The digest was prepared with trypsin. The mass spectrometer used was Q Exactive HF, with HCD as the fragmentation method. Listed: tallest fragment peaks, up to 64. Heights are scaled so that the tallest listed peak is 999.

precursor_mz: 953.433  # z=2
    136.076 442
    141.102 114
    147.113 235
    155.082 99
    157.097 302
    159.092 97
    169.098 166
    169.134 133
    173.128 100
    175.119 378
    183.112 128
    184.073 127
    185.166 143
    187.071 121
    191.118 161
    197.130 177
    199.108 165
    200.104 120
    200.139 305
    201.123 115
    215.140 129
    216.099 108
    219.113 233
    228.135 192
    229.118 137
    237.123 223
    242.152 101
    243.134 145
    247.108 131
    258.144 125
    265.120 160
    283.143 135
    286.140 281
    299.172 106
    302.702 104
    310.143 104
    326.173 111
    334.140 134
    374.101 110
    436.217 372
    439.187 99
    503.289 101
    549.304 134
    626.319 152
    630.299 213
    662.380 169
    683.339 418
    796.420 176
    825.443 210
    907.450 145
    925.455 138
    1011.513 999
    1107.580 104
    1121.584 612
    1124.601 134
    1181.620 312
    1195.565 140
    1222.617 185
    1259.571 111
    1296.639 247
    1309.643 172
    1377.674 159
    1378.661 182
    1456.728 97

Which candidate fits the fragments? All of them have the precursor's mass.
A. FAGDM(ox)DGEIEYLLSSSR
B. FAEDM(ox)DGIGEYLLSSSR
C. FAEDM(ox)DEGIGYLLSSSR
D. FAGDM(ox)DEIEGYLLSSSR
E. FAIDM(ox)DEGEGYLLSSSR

B, i.e. FAEDM(ox)DGIGEYLLSSSR.

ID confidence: high
Explained peaks: [(1011.513, "y9"), (136.076, "immonium Y"), (175.119, "y1"), (436.217, "y4"), (1181.620, "y11"), (286.140, "int DGI"), (1296.639, "y12"), (219.113, "b2"), (825.443, "y7"), (228.135, "int GIG"), (662.380, "y6"), (191.118, "a2"), (549.304, "y5"), (1124.601, "y10"), (1107.580, "y10-NH3")]